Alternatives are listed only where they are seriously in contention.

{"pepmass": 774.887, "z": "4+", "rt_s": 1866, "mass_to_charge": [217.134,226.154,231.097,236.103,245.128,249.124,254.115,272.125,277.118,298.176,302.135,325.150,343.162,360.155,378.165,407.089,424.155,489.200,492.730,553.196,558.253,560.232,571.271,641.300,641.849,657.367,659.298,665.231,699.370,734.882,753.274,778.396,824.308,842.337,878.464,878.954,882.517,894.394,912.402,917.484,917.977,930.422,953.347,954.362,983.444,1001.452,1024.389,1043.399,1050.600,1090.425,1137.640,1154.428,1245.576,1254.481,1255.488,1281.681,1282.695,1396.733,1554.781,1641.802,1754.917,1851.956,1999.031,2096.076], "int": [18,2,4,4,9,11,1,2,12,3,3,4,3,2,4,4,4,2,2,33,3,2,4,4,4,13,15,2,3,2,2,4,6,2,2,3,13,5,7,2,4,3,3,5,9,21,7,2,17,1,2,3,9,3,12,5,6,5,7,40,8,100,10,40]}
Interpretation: NDKEATPSSAPFPISSADGSSPAPKPAKGER 99%
PTMs: none
Molecular formula: C132H210N38O48
Calculated mass: 3095.5160 Da
Matched intensity: 71%
Bonds covered: 15 of 30
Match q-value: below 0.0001
Species: Sordaria macrospora
Observed mass: 3095.519 Da
Assignments: {"657.37": "y_6+", "882.52": "y_8+", "1050.60": "y_10+", "1137.64": "y_11+", "1281.68": "y_13+", "1396.73": "y_14+", "1554.78": "y_16+", "1641.80": "y_17+", "1754.92": "y_18+", "1851.96": "y_19+", "1999.03": "y_20+", "2096.08": "y_21+", "699.37": "y_21+++", "558.25": "b_5+", "659.30": "b_6+", "930.42": "b_9+", "1001.45": "b_10+", "1245.58": "b_12+", "917.48": "y_19-H2O++", "917.98": "y_19-NH3++", "641.30": "b_6-H2O+", "912.40": "b_9-H2O+", "983.44": "b_10-H2O+", "217.13": "int PF-CO", "226.15": "int PK", "245.13": "int PF", "254.12": "int PSS-H2O", "272.13": "int PSS", "298.18": "int PIS", "302.14": "int EAT", "343.16": "int PSSA", "571.27": "int PISSAD"}

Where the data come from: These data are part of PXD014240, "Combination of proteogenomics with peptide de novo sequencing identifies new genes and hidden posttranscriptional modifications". The sample analysed here came from Sordaria macrospora. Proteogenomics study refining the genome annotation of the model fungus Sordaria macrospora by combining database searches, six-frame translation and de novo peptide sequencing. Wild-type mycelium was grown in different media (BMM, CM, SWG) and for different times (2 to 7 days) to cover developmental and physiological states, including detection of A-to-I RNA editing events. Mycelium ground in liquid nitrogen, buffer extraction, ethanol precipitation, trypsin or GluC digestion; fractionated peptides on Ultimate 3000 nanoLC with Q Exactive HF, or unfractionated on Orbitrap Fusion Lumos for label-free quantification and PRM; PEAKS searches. Recorded for this sample: strain: R19027 (wild type); genotype: wild type; genome: PRJNA391581; material: mycelium; time: 7 days; medium: BMM liquid medium; method: trypsin digestion, pH 8. Protein cleavage by trypsin.